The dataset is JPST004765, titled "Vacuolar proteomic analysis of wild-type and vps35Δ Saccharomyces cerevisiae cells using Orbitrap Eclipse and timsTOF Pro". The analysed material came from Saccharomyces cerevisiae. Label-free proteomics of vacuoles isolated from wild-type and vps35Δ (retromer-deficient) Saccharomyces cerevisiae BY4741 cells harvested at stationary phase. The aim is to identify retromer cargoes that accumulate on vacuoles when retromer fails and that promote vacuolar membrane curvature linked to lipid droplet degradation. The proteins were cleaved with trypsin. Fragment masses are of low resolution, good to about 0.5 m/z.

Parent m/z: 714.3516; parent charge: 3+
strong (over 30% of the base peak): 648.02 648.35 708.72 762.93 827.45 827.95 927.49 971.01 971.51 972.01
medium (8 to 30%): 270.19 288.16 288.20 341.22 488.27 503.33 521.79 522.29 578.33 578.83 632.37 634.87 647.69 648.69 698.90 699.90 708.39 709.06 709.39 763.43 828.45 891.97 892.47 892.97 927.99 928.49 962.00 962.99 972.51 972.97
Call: SLSAEEQQLLSDHAELSRQ (0.99)
Monoisotopic mass: 2140.0396 Da
Bond coverage: 11 of 18
Protein match: Protein MAM3 (MAM3, Q12296)
Position in protein: 536-554
Protein's organism: Saccharomyces cerevisiae
Specificity: one end was not made by the enzyme
Matched peaks: b3-H2O 270.19, b3 288.20, b4-H2O 341.22, b5 488.27, y4 503.33, y9²⁺ 521.79, y10²⁺ 578.33, y5 632.37, y11²⁺ 634.87, y17³⁺ 648.02, y12²⁺ 698.90, precursor-H2O³⁺ 708.72, y13²⁺ 762.93, y14²⁺ 827.45, y15²⁺ 891.97, y16²⁺ 927.49, y17²⁺ 971.01